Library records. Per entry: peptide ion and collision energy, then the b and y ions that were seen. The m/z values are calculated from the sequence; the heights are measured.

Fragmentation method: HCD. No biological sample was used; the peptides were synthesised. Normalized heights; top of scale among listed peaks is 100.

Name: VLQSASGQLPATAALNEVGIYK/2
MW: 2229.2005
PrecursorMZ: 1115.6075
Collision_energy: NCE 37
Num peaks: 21
147.113 25 y1
213.160 53 b2
310.176 86 y2
341.218 50 b3
428.250 8 b4
480.282 94 y4
499.287 18 b5
579.350 61 y5
586.320 12 b6
643.341 18 b7
708.393 38 y6
771.400 14 b8
822.436 64 y7
866.467 7 y17^2
884.484 11 b9
935.520 29 y8
1006.557 27 y9
1077.594 12 y10
1178.642 14 y11
1346.731 100 y13
1459.816 18 y14

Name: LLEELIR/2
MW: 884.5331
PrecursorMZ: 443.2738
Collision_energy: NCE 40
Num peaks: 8
175.119 58 y1
227.175 16 b2
288.203 10 y2
401.287 18 y3
485.261 6 b4
530.330 28 y4
659.372 100 y5
772.456 39 y6

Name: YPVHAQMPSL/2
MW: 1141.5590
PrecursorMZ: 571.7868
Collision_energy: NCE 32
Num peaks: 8
110.071 23 immonium H
132.102 41 y1
219.134 35 y2
316.187 89 y3
497.251 21 b4
568.288 27 b5
696.346 68 b6
827.387 100 b7

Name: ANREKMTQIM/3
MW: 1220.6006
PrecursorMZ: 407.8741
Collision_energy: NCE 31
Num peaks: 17
150.058 100 y1
186.087 4 b2
263.142 8 y2
300.167 3 b5^2
342.188 7 b3
365.687 9 b6^2
416.211 13 b7^2
440.717 3 y7^2
471.231 26 b4
480.240 25 b8^2
492.249 5 y4
518.768 3 y8^2
536.782 5 b9^2
599.326 13 b5
730.366 10 b6
831.414 3 b7
959.473 5 b8

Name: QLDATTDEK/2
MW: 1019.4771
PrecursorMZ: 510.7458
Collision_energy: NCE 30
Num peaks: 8
147.113 100 y1
242.150 7 b2
276.155 58 y2
391.182 11 y3
492.230 40 y4
593.278 47 y5
664.315 41 y6
779.342 85 y7

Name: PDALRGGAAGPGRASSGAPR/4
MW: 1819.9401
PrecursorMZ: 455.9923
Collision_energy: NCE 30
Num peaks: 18
175.119 8 y1
213.087 2 b2
272.172 3 y2
319.174 2 y10^3
369.698 2 b8^2
400.230 2 y4
478.257 5 y10^2
487.262 2 y5
506.768 8 y11^2
513.282 7 y17^3
536.961 40 y18^3
542.286 2 y12^2
574.294 3 y6
575.303 100 y19^3
606.316 3 y14^2
634.826 6 y15^2
645.331 3 y7
712.877 4 y16^2

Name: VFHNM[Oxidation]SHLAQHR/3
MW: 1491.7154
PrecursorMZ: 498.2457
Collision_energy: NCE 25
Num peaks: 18
175.119 2 y1
247.144 3 b2
312.178 1 y2
312.682 1 y5^2
384.203 2 b3
424.728 1 y7^2
435.190 3 b7^2
440.236 2 y3
491.732 2 b8^2
498.246 100 y8^2
498.246 100 b4
511.274 6 y4
527.250 1 b9^2
555.267 7 y9^2
623.797 22 y10^2
659.809 1 b11^2
697.331 4 y11^2
869.372 1 b7

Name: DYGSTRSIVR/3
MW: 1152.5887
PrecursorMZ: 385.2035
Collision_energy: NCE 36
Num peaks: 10
175.119 73 y1
274.187 13 y2
315.706 3 y5^2
366.230 10 y6^2
387.271 8 y3
409.746 16 y7^2
438.257 100 y8^2
474.303 43 y4
490.246 2 b9^2
519.788 7 y9^2

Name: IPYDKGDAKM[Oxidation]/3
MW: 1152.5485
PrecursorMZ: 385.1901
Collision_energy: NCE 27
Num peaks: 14
166.053 18 y1
211.144 2 b2
294.148 3 y2
333.168 4 y6^2
365.185 12 y3
390.681 5 y7^2
472.213 32 y8^2
480.212 2 y4
489.234 8 b4
520.740 100 y9^2
537.234 11 y5
665.329 7 y6
780.356 17 y7
943.419 9 y8

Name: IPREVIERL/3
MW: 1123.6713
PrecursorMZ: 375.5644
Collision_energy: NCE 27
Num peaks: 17
132.102 1 y1
211.144 1 b2
248.648 1 b4^2
265.668 1 y4^2
288.203 1 y2
298.182 1 b5^2
367.245 1 b3
417.246 4 y3
419.245 1 b7^2
457.775 2 y7^2
496.288 1 b4
497.296 2 b8^2
506.301 100 y8^2
530.330 3 y4
595.356 2 b5
629.398 1 y5
758.441 1 y6

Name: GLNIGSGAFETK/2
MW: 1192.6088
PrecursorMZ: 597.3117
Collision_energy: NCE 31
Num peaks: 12
147.113 13 y1
171.113 18 b2
248.160 9 y2
285.156 52 b3
377.203 3 y3
398.240 5 b4
524.271 8 y4
652.330 12 y6
739.362 21 y7
796.384 100 y8
909.468 20 y9
1023.511 14 y10